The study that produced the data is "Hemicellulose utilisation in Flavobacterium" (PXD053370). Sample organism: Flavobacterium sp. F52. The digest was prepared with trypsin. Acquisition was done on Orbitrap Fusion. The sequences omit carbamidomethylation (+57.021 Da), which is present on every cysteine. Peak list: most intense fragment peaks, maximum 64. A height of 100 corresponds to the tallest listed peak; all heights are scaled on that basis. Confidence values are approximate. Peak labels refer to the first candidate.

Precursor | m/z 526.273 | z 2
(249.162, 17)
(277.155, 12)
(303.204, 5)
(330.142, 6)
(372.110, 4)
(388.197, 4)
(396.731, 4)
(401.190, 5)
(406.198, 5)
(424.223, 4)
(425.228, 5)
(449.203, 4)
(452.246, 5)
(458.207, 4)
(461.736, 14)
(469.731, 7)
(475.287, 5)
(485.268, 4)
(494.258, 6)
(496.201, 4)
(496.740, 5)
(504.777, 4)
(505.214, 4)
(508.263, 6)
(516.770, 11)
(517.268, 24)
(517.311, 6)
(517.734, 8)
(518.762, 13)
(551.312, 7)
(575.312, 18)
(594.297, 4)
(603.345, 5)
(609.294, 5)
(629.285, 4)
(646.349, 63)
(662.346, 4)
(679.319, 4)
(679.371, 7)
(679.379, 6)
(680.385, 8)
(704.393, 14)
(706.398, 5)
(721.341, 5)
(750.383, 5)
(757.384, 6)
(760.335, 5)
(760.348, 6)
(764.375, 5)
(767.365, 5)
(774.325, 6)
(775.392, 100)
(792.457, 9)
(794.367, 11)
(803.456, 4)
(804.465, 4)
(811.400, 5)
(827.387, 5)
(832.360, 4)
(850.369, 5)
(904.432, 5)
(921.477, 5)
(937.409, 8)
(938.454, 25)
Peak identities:
303.204: y3 +GVK
575.312: y6 +SNA
646.349: y7 +A
775.392: y8 +E
388.197: y8++
938.454: y9 +Y
469.731: y9++
277.155: b2 +LY
406.198: b3 +E
757.384: y8-H2O
249.162: a2
517.268: precursor-H2O++
330.142: int(SNAG)
Match: LYEASNAGVK
How sure: 99%
Elemental formula: C46H74N12O16
Calculated mass: 1050.5346 Da
Backbone bonds with an ion: 5 of 9
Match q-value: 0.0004
Source protein: Polyphosphate kinase (ppk, A0A444VX40)
Position in protein: 545-554
Measured neutral mass: 1050.531 Da